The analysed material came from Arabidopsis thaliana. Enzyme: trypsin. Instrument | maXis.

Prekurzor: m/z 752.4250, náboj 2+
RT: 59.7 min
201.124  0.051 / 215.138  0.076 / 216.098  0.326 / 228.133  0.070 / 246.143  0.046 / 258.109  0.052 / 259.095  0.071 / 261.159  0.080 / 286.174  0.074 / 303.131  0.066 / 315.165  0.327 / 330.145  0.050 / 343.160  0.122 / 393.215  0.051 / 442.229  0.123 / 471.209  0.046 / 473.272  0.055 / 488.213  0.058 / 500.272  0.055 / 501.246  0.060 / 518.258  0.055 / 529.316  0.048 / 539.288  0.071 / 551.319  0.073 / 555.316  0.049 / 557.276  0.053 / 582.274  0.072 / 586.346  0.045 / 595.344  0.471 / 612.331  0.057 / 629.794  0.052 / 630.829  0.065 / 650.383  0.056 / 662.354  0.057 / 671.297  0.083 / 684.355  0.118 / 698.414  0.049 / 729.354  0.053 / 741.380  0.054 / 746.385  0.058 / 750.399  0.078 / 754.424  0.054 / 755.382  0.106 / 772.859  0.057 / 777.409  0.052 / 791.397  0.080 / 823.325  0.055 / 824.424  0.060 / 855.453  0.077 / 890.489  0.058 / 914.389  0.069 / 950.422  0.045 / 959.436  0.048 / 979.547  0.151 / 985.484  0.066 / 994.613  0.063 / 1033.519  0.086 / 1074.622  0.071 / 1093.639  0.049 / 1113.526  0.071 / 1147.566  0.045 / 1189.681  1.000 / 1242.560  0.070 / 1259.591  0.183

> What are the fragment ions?
int LS 201.124, b2 216.098, b3 315.165, y5 551.319, y11-H2O++ 586.346, y11++ 595.344, b6 612.331, y6 650.383, b7 741.380, y9 979.547, y10-H2O 1074.622, y11 1189.681

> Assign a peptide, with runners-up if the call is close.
{"TNVPLSELVYGALK": "high, 99%"}

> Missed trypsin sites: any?
No site was missed.

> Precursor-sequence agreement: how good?
theoretical_mz=752.4245; error=+0.7 ppm.

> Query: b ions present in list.
b2, b3, b6 and b7.